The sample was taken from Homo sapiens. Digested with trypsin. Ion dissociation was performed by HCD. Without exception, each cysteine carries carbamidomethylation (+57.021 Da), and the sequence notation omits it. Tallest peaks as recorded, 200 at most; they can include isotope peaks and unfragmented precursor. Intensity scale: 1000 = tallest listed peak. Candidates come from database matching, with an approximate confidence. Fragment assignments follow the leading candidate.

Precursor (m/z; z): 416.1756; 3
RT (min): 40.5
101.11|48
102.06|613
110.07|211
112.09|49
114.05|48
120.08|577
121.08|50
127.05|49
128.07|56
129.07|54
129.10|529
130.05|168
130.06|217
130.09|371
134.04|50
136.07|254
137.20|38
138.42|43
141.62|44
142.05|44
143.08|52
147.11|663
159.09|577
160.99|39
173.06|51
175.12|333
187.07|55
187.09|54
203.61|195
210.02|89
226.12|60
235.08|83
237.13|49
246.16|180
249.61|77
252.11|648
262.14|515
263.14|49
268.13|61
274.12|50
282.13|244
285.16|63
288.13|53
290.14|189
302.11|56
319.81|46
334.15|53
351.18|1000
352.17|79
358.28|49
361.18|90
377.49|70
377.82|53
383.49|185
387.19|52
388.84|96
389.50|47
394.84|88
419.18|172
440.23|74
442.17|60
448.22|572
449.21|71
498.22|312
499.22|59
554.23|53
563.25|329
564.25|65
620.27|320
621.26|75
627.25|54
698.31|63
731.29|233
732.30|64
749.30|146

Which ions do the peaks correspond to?
147.11 y1, 262.14 y2, 448.22 y3, 563.25 y4, 282.13 y4++, 620.27 y5, 749.30 y6, 252.11 b2, 351.18 b3, 498.22 b4, 249.61 b4++, 627.25 b5, 129.10 y1-H2O, 130.09 y1-NH3, 731.29 y6-H2O, 235.08 b2-NH3, 334.15 b3-NH3, 394.84 p-CH4SO+++, 173.06 internal-GD, 187.07 internal-EG, 237.13 internal-HV, 274.12 internal-DW-CO, 302.11 internal-DW, 101.11 imm(K), 102.06 imm(E), 110.07 imm(H), 159.09 imm(W), 263.14 y2 iso1, 499.22 b4 iso1, 564.25 y4 iso1, 732.30 y6-H2O iso1

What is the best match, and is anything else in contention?
NHVM[+15.9949]EGDWDK
Probability: 0.99

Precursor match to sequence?
Calculation gives m/z 416.1768, hence an error of -2.8 ppm.

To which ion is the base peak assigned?
At m/z 351.18: b3, corresponding to the first 3 residues (NHV), charge 1+.

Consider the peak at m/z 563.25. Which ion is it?
m/z 563.25: y4, the last 4 residues (DWDK), charge 1+.

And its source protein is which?
WD repeat-containing protein 26 (WDR26, Q9H7D7), residues 165 to 174.